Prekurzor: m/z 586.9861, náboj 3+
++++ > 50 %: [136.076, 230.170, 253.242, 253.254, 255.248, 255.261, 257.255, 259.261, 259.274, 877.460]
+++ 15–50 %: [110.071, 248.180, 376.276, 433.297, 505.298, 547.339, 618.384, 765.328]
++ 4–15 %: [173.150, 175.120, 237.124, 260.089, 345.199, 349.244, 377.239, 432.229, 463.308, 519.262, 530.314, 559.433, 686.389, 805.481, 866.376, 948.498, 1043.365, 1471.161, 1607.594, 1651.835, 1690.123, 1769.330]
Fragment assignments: 230.170 -> whole tag; 136.076 -> imm Y; 877.460 -> b6; 505.298 -> b2; 433.297 -> y2; 376.276 -> y1; 547.339 -> y3; 618.384 -> b3; 948.498 -> b7; 519.262 -> y8-NH3^2+; 377.239 -> b1; 530.314 -> y3-NH3; 349.244 -> a1; 260.089 -> internal SGD
Sequences that fit:
* (+229.16)-FQLSGDATYNGK(+229.16)	high, 99%
PTMs: a TMT 6/10/11-plex tag on the N-terminus and a TMT 6/10/11-plex tag on K12; Formula: C73[13C]8H125N17[15N]2O24; Calculated mass: 1757.9354 Da; Intensity explained: 35%; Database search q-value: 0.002; Residues the ladder does not order: S4-D6, T8-Y9

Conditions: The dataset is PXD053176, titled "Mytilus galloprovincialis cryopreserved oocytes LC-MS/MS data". The analysed material came from Mytilus galloprovincialis. Sample conditions: material: oocytes; multiplexed conditions: seawater control, DMSO 1.5 M, ethylene glycol 1.5 M, each cryoprotectant with flash freezing or monitored slow freezing; fraction: 6. The digestion used trypsin. Instrument | LTQ Orbitrap Elite.